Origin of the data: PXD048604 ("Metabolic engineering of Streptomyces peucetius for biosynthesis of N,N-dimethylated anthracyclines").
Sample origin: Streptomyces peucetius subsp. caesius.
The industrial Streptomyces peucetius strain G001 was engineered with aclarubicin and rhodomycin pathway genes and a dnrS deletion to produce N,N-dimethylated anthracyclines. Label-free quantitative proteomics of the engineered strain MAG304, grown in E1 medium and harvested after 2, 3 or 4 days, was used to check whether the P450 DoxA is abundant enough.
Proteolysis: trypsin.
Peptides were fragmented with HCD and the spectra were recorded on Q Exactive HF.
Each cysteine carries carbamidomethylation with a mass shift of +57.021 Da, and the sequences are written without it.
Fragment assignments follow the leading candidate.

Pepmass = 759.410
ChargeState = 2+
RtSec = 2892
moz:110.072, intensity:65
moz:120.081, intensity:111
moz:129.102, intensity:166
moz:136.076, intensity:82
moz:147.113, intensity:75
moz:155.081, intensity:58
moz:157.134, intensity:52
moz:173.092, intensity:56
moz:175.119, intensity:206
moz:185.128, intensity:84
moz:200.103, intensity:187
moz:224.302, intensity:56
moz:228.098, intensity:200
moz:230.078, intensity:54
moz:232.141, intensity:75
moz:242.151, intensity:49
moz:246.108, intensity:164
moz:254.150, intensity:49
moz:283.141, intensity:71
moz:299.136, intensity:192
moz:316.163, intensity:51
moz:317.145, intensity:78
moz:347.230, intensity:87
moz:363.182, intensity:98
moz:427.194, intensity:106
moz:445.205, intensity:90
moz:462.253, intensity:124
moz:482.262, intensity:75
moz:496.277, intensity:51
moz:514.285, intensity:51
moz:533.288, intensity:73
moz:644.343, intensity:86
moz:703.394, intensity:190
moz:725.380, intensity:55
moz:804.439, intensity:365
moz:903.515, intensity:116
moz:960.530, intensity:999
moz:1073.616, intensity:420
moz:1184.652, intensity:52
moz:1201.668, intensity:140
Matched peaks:
* 155.08 = internal TA-H2O
* 157.13 = internal LA-CO
* 173.09 = internal TA
* 175.12 = y1
* 185.13 = internal LA
* 200.10 = internal AQ
* 228.10 = b3-H2O
* 232.14 = y2
* 242.15 = internal QI
* 246.11 = b3
* 299.14 = b4-H2O
* 317.15 = b4
* 363.18 = y3
* 427.19 = b5-H2O
* 445.21 = b5
* 462.25 = y4
* 533.29 = y5
* 703.39 = y7
* 804.44 = y8
* 903.52 = y9
* 960.53 = y10
* 1073.62 = y11
* 1184.65 = y12-NH3
* 1201.67 = y12
Proposed sequence: SGTAQIGVTGLAVMGR (0.99)
Calculated mass: 1516.8032 Da
Bond coverage: 12 of 15
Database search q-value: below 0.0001
Protein: 6-phosphogluconate dehydrogenase, decarboxylating (gndA, A0ABY6IFW0)
Residues: 2-17
Species: Streptomyces peucetius
Measured neutral mass: 1516.805 Da
Order not fixed by the main ion series: S1-T3, G10-L11